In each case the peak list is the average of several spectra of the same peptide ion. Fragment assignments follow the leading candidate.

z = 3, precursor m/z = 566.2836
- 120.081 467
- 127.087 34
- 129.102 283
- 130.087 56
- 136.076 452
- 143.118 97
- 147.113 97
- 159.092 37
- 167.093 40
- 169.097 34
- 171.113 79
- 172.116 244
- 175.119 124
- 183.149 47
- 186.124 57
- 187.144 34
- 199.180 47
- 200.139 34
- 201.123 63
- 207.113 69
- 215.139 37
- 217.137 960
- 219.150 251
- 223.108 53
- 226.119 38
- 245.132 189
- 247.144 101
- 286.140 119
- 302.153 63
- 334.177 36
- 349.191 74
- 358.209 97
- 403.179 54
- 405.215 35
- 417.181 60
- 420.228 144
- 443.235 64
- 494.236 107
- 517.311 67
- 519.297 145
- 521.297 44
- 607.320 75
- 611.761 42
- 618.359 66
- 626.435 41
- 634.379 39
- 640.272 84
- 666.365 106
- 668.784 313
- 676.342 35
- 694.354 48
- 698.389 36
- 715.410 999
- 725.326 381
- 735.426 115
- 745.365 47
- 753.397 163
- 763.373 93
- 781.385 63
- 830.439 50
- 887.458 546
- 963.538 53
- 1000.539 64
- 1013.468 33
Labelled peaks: 120.081 is imm F; 129.102 is y1-H2O; 130.087 is y1-NH3; 136.076 is imm Y; 143.118 is a1; 147.113 is y1; 171.113 is b1; 200.139 is y2-H2O; 201.123 is y2-NH3; 302.153 is internal-VAM; 334.177 is internal-SFV; 349.191 is y3; 403.179 is internal-DISS; 405.215 is internal-SFVA; 420.228 is y4; 494.236 is b4; 519.297 is y5; 607.320 is b5; 666.365 is y6; 676.342 is b6-H2O; 694.354 is b6; 753.397 is y7; 763.373 is b7-H2O; 781.385 is b7; 1013.468 is b9-H2O
Best match: (cam)-IAHDISSYSFVAMAK
Confidence: 60%
Other contenders: IAH(cam)DISSYSFVAMAK (35%); IAHD(cam)ISSYSFVAMAK (5%)
Localization is not certain.
Protein: Enoyl-[acyl-carrier-protein] reductase [NADH] FabI (fabI, P0AEK4) | Residues: 115-129 | Organism: Escherichia coli

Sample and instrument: The sample was obtained from Escherichia coli. Ions fragmented via HCD.